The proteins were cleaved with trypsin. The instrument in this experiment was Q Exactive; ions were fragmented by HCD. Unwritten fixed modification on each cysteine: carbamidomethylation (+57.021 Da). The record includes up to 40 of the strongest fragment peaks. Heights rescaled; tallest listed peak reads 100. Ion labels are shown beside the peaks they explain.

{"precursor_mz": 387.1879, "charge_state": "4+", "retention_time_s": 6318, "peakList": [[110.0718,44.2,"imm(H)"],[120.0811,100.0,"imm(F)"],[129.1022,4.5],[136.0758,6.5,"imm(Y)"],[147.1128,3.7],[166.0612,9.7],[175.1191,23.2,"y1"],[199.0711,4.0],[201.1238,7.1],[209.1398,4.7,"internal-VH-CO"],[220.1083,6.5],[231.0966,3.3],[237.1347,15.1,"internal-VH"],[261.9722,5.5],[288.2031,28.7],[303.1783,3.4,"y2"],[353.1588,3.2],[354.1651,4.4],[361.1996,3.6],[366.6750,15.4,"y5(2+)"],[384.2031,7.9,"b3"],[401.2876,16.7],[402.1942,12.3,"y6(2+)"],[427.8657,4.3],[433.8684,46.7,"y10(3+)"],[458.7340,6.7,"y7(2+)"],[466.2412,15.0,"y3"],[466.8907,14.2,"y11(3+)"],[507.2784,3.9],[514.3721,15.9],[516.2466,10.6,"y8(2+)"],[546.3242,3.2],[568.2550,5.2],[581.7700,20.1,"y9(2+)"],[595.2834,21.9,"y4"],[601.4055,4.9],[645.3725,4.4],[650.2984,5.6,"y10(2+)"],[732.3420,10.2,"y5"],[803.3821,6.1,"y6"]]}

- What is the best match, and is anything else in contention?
  * FVHMDIAHEYQR (0.99)

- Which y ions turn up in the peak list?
  y1, y2, y3, y4, y5, y6, y7, y8, y9, y10 and y11.